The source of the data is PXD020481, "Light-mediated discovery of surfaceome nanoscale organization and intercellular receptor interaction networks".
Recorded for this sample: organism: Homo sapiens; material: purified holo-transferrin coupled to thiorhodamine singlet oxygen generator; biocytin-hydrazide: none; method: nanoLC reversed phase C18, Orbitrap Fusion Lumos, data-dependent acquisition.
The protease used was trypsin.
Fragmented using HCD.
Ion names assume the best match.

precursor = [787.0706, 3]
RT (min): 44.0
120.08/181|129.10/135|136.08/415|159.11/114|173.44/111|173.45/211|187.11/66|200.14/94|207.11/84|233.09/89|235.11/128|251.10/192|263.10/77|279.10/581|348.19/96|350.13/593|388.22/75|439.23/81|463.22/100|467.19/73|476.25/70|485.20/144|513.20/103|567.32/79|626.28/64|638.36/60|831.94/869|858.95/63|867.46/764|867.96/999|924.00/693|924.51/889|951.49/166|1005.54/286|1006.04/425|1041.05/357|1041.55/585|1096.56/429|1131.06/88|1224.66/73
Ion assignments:
m/z 1096.56: y10
m/z 1224.66: y11 +K
m/z 831.94: y15 2+
m/z 867.46: y16 2+ +A
m/z 924.00: y17 2+ +L
m/z 1005.54: y18 2+ +Y
m/z 1041.05: y19 2+ +A
m/z 279.10: b2 +YD
m/z 350.13: b3 +A
m/z 513.20: b4 +Y
m/z 626.28: b5 +L
m/z 129.10: y1-H2O
m/z 858.95: y16-NH3 2+
m/z 251.10: a2
m/z 485.20: a4
m/z 207.11: internal AY-CO
m/z 235.11: internal AY
m/z 348.19: internal AYL
m/z 439.23: internal PNNL
m/z 463.22: internal DAYL
m/z 567.32: internal PNNLK
m/z 120.08: F immonium
m/z 136.08: Y immonium
m/z 867.96: y16 2+ 13C
m/z 924.51: y17 2+ 13C
m/z 1006.04: y18 2+ 13C
m/z 1041.55: y19 2+ 13C
Matches:
- YDAYLAPNNLKPVVAEFYGSK	90%
Calculated monoisotopic mass: 2358.1896 Da
Mass error: +0.2 ppm
Intensity explained: 88%
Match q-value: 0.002
Residues whose order the peaks leave open: Y1-D2, P7-L10, P12-K21